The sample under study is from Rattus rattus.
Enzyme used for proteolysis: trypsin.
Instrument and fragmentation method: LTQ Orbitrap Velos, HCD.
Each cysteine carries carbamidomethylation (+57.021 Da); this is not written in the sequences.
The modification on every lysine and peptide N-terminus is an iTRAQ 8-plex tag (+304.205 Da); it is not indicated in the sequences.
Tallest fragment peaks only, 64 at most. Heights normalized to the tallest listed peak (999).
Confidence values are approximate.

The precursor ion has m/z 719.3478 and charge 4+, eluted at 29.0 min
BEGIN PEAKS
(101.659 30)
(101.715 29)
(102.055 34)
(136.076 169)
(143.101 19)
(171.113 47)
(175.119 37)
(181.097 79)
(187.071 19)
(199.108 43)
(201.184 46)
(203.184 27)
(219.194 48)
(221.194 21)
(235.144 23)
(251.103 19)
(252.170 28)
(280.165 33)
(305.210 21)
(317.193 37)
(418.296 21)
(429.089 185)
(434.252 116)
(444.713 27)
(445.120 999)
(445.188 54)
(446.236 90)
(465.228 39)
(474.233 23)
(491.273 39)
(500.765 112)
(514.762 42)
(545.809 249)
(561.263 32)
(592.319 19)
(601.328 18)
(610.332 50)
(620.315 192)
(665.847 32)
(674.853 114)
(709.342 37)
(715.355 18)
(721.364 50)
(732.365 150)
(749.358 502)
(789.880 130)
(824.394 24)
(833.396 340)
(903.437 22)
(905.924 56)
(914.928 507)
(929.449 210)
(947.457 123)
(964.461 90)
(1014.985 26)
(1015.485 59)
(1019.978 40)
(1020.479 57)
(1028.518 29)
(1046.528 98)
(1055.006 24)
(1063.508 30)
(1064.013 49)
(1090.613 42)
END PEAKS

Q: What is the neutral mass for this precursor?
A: The neutral mass is 2873.362 Da, from (m/z − 1.00728) × 4.

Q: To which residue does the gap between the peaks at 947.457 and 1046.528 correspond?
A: Taking the difference yields 99.071, in agreement with valine (V), residue mass 99.068.

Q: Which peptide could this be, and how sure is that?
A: EGEEPTVYSDDEEPKDEAAR (secure, 99%)

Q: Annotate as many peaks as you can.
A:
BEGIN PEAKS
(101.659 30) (none)
(101.715 29) (none)
(102.055 34) (E immonium)
(136.076 169) (Y immonium)
(143.101 19) (none)
(171.113 47) (internal PT-CO)
(175.119 37) (y1)
(181.097 79) (internal PT-H2O)
(187.071 19) (internal GE)
(199.108 43) (internal PT)
(201.184 46) (none)
(203.184 27) (none)
(219.194 48) (none)
(221.194 21) (none)
(235.144 23) (none)
(251.103 19) (internal YS)
(252.170 28) (none)
(280.165 33) (none)
(305.210 21) (tag ion)
(317.193 37) (y3)
(418.296 21) (none)
(429.089 185) (none)
(434.252 116) (b1)
(444.713 27) (none)
(445.120 999) (none)
(445.188 54) (none)
(446.236 90) (y4)
(465.228 39) (none)
(474.233 23) (none)
(491.273 39) (b2)
(500.765 112) (none)
(514.762 42) (none)
(545.809 249) (y7 2+)
(561.263 32) (y5)
(592.319 19) (a3)
(601.328 18) (y8-H2O 2+)
(610.332 50) (y8 2+)
(620.315 192) (b3)
(665.847 32) (y9-H2O 2+)
(674.853 114) (y9 2+)
(709.342 37) (y16 3+)
(715.355 18) (none)
(721.364 50) (a4)
(732.365 150) (y10 2+)
(749.358 502) (b4)
(789.880 130) (y11 2+)
(824.394 24) (y12-H2O 2+)
(833.396 340) (y12 2+)
(903.437 22) (none)
(905.924 56) (y13-H2O 2+)
(914.928 507) (y13 2+)
(929.449 210) (b6-H2O)
(947.457 123) (b6)
(964.461 90) (y14 2+)
(1014.985 26) (y15 2+)
(1015.485 59) (y15 2+ isotope)
(1019.978 40) (none)
(1020.479 57) (none)
(1028.518 29) (b7-H2O)
(1046.528 98) (b7)
(1055.006 24) (y16-NH3 2+)
(1063.508 30) (y16 2+)
(1064.013 49) (y16 2+ isotope)
(1090.613 42) (y7)
END PEAKS

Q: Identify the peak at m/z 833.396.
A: m/z: 833.396 | Ion: y12 2+ | Description: the last 12 residues (SDDEEPKDEAAR), charge 2+

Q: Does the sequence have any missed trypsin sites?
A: The peptide has 1, after K15.

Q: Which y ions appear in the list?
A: y1, y3, y4, y5, y7, y8, y9, y10, y11, y12, y13, y14, y15 and y16.

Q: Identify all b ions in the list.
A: b1, b2, b3, b4, b6 and b7.